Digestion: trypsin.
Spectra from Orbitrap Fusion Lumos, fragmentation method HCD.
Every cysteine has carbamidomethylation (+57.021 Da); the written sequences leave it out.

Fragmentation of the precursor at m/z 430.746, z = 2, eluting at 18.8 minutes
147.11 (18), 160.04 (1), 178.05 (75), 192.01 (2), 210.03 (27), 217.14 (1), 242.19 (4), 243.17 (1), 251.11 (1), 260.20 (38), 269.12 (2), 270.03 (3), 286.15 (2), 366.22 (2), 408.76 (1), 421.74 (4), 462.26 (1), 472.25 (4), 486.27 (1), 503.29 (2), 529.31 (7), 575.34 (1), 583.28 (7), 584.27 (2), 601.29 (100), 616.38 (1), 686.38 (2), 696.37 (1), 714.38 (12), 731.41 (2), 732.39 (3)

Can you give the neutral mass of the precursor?
By the relation M = (m/z − 1.00728) × 2, M is 859.477 Da.

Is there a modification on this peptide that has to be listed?
No modifications to list.

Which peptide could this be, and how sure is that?
ERLSDLK (near certain, 99%)

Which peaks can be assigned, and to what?
- y1, 147.11
- y2, 260.20
- y4, 462.26
- y5, 575.34
- y6(2+), 366.22
- b2, 286.15
- b4, 486.27
- b5, 601.29
- b6, 714.38
- y2-18, 242.19
- y2-17, 243.17
- b2-17, 269.12
- b5-18, 583.28
- b5-17, 584.27
- b6-18, 696.37
- a6, 686.38
- precursor-18(2+), 421.74
- RLSD internal, 472.25

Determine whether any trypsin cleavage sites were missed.
Cleavage was missed after R2, for a total of 1.

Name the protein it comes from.
HAUS augmin-like complex subunit 6 (HAUS6, Q7Z4H7, Homo sapiens), residues 346 to 352.

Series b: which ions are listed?
b2, b4, b5 and b6.

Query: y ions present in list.
y1, y2, y4, y5 and y6.